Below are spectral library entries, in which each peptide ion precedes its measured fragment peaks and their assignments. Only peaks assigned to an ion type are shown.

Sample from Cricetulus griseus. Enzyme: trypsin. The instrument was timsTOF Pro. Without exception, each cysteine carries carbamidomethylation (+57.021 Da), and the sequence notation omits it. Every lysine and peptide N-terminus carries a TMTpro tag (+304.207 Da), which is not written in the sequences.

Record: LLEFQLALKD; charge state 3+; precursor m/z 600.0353
120.0820; 1000 "immonium F",
660.4230; 665 "b3",
531.3830; 240 "b2",
807.4930; 232 "b4",
418.3010; 165 "b1",
566.3460; 148 "y2",
935.5580; 100 "b5",
679.4310; 71 "y3",
779.4940; 55 "a4",
313.1890; 53 "internal-QLA",
824.5170; 46 "b9-NH3++"
Chance of being right: 99%

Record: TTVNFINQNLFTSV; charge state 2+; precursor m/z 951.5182
120.0810; 1000 "immonium F",
1449.7950; 673 "b10",
1336.7180; 648 "b9",
980.5740; 488 "b6",
1902.0341; 466 "precursor",
867.4910; 402 "b5",
1222.6650; 321 "b8",
720.4160; 302 "b4",
1094.6160; 188 "b7",
606.3780; 147 "b3"
Chance of being right: 99%

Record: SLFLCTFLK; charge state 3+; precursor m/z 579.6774
120.0820; 1000 "immonium F",
652.3960; 464 "b3",
505.3300; 296 "b2",
451.3200; 173 "y1",
624.4040; 101 "a3",
564.4030; 93 "y2",
765.4880; 84 "b4",
392.2450; 75 "b1",
711.4740; 60 "y3",
477.3340; 56 "a2",
812.5230; 31 "y4"
Chance of being right: 99%